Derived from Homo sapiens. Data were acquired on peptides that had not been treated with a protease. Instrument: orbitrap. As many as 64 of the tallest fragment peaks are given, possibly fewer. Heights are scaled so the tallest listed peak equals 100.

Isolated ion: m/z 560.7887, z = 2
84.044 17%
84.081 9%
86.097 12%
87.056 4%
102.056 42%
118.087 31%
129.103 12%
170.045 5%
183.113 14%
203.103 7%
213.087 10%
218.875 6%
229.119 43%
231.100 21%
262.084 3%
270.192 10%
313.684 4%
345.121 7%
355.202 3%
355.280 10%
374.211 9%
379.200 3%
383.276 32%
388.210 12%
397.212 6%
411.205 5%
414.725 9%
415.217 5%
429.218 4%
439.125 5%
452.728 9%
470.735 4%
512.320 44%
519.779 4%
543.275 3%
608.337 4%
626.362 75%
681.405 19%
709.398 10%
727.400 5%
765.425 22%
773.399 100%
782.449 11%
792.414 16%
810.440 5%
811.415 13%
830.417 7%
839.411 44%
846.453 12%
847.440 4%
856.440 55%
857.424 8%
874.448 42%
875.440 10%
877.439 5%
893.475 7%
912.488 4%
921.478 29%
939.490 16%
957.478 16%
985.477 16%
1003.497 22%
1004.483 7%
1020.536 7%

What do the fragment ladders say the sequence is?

The neutral mass calculated from the precursor m/z 560.7887 and charge 2+ is 1119.563 Da.

b ions read from the N-terminal end; the starting point is a proton (1.007):
b2 270.192: +269.185 = a mass that would fit L/I + R
b3 383.276: +113.084 = L/I
b4 512.320: +129.044 = E
b5 626.362: +114.042 = N
b6 773.399: +147.037 = M(+15.99)
b7 874.448: +101.049 = T
b8 1003.497: +129.049 = E
Remainder from the last b ion to MH+ minus water: 99.06 = V

Partial sequence: [269.185]LENM[Oxidation]TEV. Any L could be I.

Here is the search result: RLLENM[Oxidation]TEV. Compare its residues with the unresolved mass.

269.185: RL, 269.185 by calculation
Peptide mass: 1119.559 Da (calculated).

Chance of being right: 99%
Peak identities: 773.399 [b6], 626.362 [b5], 856.440 [b7-H2O], 512.320 [b4], 229.119 [y2-H2O], 102.056 [immonium E], 874.448 [b7], 383.276 [b3], 118.087 [y1], 1003.497 [b8], 231.100 [int(TE)], 84.044 [immonium E-H2O], 985.477 [b8-H2O], 939.490 [b8-CH4SO], 846.453 [a7], 86.097 [immonium L/I], 213.087 [int(TE-H2O)], 709.398 [b6-CH4SO], 355.280 [a3], 270.192 [b2], 857.424 [b7-NH3], 203.103 [int(TE-CO)], 87.056 [immonium N], 313.684 [b5²⁺], 429.218 [b7-NH3²⁺], 262.084 [int(NM[Oxidation])]